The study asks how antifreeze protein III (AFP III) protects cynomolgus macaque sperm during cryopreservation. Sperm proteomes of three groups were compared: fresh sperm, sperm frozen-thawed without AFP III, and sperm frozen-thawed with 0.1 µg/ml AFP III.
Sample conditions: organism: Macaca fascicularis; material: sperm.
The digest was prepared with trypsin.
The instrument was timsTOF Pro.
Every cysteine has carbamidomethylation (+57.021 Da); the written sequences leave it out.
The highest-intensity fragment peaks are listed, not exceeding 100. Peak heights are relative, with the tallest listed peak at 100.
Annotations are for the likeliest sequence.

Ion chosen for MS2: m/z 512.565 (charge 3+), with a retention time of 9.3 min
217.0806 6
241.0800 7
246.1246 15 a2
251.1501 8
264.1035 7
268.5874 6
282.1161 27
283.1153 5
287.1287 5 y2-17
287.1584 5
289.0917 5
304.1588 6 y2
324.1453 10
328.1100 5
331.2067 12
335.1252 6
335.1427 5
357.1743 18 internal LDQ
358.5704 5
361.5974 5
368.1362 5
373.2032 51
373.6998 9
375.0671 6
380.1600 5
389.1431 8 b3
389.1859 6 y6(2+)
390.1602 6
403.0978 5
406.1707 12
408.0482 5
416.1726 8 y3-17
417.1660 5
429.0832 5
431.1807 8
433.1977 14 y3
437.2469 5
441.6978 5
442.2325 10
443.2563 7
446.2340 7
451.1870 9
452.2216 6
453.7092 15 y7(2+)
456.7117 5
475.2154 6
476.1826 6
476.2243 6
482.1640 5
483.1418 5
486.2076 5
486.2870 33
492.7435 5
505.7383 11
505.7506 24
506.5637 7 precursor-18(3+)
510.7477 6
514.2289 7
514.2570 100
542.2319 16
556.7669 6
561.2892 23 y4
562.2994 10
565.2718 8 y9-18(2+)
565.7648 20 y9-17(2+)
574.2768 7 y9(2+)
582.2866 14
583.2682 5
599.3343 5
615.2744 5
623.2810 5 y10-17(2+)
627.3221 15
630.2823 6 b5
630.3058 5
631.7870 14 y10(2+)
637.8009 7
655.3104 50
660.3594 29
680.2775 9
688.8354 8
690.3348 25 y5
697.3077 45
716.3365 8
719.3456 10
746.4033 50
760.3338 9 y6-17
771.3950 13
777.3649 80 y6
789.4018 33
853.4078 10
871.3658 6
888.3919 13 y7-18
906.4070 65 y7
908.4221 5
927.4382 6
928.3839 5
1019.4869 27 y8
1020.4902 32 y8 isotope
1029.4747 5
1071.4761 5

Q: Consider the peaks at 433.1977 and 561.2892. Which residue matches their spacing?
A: The gap amounts to 128.0915; the matching residue is lysine (K) at residue mass 128.0950.

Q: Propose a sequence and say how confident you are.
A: CLDQLESEKEER (very high)

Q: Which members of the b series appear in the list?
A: b3 and b5.

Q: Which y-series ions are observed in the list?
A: y2, y3, y4, y5, y6, y7, y8, y9 and y10.